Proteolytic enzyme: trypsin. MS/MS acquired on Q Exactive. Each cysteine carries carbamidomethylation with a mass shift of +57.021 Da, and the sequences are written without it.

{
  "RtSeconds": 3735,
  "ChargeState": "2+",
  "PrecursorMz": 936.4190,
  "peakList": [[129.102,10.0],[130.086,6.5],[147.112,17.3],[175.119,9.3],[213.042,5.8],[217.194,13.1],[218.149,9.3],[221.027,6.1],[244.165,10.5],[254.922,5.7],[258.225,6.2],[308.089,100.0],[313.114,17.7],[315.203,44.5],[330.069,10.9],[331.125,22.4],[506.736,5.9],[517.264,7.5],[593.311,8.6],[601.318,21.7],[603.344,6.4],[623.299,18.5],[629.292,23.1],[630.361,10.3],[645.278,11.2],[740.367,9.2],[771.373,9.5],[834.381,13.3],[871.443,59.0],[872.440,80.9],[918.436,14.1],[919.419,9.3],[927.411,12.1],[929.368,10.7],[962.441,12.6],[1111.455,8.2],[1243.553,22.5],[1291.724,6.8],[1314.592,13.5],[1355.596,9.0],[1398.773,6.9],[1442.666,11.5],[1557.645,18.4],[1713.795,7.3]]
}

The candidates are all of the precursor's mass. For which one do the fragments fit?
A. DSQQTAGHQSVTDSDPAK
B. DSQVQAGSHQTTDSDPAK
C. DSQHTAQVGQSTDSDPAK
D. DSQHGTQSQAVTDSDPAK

B

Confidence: high
Labelled peaks: y1-H2O (129.102); y1-NH3 (130.086); y1 (147.112); y2 (218.149); b3-H2O (313.114); y3 (315.203); b3 (331.125); y5 (517.264); b6 (629.292); y15²⁺ (771.373); y8 (834.381); precursor-H2O²⁺ (927.411); y9 (962.441); y12 (1243.553); y13 (1314.592); b13 (1355.596); y14 (1442.666); b15 (1557.645)